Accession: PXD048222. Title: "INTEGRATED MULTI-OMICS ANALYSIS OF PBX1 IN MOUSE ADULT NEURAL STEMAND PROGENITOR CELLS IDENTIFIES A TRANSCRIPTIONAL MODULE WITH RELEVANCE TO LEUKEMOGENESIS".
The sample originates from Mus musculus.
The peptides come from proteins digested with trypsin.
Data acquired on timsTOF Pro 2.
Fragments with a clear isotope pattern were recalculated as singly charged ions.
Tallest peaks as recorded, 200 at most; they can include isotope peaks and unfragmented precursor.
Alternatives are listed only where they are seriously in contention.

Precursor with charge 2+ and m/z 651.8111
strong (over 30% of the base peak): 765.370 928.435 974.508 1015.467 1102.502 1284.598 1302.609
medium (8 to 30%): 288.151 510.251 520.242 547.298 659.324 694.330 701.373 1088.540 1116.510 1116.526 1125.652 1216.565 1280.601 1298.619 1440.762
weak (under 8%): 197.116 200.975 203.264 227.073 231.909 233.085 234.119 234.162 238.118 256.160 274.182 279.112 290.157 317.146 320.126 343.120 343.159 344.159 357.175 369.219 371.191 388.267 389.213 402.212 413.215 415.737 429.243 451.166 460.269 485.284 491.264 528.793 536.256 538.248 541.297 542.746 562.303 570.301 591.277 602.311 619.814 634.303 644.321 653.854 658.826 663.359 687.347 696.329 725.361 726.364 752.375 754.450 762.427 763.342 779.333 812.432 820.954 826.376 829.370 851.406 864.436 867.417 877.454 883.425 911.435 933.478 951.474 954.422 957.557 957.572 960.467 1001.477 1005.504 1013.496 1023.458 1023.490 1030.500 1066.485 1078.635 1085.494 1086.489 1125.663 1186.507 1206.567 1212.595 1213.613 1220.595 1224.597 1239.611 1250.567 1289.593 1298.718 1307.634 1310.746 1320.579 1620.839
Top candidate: SSLSASHPM[Oxidation]VDR
Confidence: 0.65
Other possibilities: anything else (confidence 0.35)
Measured neutral mass: 1301.608 Da
Annotation: b3+ 288.151; b4-H2O+ 357.175; y3+ 389.213; y4+ 536.256; precursor-CH4SO++ 619.814; y8-CH4SO+ 864.436; y8+ 928.435; y9-CH4SO+ 951.474; b10+ 1013.496; y9+ 1015.467; precursor+ 1302.609